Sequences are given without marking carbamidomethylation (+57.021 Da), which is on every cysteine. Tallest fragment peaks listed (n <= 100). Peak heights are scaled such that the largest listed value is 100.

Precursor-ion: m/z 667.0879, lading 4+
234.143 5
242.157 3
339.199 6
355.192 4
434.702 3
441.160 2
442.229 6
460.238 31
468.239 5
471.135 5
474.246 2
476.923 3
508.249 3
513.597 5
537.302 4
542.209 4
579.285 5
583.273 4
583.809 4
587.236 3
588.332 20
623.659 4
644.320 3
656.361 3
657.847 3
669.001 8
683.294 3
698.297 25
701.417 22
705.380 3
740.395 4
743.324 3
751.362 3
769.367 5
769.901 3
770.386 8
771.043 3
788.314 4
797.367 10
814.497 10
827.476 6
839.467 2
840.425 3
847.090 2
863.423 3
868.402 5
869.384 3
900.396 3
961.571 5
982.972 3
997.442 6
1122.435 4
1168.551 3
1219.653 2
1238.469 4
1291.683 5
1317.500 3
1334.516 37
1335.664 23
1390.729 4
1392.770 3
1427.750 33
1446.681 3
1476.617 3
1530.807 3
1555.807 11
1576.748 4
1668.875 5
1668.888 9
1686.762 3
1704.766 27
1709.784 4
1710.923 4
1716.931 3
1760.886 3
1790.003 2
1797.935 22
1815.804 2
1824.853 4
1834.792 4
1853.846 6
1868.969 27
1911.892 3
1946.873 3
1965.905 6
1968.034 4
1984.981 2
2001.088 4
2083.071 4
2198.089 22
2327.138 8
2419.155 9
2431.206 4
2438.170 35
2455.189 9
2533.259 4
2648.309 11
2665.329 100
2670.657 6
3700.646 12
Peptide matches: {"PLQEDDVAEIQHAEEFLIKPESK": "near certain"}
Modified residues: none
Mass error: -2.2 ppm
Protein's organism: Mus musculus
Order not shown by the fragments: P1-L2, H12-A13, P20-E21, S22-K23
What each peak is:
precursor: 2665.329
y21-NH3: 2438.170
y12: 1427.750
y4: 460.238
y16: 1868.969
b15: 1704.766
b6: 698.297
y6: 701.417
y15: 1797.935
y19: 2198.089
y5: 588.332
y13: 1555.807
b7: 797.367
y7: 814.497
y21: 2455.189
y14: 1668.888
y20: 2327.138
b3: 339.199
b9: 997.442
y4-H2O: 442.229
b8: 868.402
b4: 468.239
y8: 961.571
a7: 769.367
y2: 234.143
b16-NH3: 1834.792
y17: 1968.034
b5: 583.273
y9-NH3²⁺: 537.302
y16³⁺: 623.659
y18: 2083.071
b15-H2O: 1686.762
b13: 1446.681
int EIQH: 508.249
b17²⁺: 982.972
y13-NH3²⁺: 769.901
y12-H2O²⁺: 705.380
y10: 1219.653

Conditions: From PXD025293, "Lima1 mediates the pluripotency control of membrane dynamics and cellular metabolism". Species sampled: Mus musculus. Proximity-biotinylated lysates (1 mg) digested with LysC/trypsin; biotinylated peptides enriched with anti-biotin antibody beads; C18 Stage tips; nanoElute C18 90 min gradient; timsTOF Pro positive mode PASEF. Conditions of this sample: treatment: proximity-dependent biotinylation of Lima1 interactors; extract: anti-biotin antibody enrichment of biotinylated peptides. Enzymatic digestion was performed using trypsin. Data acquired on timsTOF Pro. Multiply charged fragments may be listed at their singly charged m/z, since the data were charge-deconvoluted.